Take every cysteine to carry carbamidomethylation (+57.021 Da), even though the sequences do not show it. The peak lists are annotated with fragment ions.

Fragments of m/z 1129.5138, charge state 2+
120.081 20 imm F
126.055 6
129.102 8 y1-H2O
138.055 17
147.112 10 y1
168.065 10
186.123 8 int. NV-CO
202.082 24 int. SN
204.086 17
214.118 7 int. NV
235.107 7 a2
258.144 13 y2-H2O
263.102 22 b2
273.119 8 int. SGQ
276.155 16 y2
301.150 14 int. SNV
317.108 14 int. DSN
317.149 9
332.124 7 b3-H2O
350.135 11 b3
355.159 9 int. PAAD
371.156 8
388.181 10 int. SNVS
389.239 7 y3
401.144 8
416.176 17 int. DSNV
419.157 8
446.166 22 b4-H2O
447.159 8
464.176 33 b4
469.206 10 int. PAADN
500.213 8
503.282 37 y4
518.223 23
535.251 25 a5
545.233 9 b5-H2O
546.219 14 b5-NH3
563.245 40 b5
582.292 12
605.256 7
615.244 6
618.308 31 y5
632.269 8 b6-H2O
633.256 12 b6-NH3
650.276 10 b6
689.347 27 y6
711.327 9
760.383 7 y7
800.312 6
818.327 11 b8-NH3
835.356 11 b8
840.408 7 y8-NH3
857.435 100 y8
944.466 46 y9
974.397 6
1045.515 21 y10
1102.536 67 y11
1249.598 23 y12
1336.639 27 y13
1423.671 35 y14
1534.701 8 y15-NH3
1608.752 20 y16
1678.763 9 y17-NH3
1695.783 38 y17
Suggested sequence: FDSNVSGQSSFGTSPAADNIEK (confidence 0.99)
Modified residues: none
Chemical formula: C95H144N26O38
Precursor error: -0.2 ppm
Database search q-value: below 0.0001
Species: Mus musculus
Measured neutral mass: 2257.013 Da

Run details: Sampled organism(s): Mus musculus. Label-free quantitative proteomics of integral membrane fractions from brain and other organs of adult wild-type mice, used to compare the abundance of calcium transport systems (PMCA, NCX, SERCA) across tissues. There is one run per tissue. Experimental condition: genotype: wild type; material: spleen; extract: integral membrane fraction (carbonate-extracted); time: adult. Peptides were produced with trypsin as the protease.